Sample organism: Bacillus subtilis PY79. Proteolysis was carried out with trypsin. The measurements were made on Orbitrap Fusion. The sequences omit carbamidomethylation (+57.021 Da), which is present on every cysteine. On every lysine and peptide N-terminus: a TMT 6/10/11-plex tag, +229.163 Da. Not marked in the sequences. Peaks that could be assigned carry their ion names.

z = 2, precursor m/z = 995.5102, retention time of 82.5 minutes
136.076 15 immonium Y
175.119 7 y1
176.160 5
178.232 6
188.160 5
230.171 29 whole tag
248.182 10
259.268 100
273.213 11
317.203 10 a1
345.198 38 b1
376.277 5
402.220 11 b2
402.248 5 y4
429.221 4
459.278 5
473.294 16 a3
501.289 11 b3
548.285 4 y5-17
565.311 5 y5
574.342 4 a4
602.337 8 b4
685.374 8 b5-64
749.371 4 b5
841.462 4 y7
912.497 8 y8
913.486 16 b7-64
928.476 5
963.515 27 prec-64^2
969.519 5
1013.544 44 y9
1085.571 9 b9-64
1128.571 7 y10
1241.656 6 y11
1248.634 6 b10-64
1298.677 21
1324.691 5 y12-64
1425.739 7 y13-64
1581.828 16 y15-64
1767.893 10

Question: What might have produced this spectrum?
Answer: N[Deamidated]GVTM[Oxidation]LDTAYIYGIGR
ID confidence: 0.99

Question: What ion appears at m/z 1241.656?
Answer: The signal at m/z 1241.656 corresponds to y11, namely the last 11 residues (LDTAYIYGIGR), charge 1+.

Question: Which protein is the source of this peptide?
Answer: Aldo-keto reductase IolS (iolS, P46336), residues 47 to 62.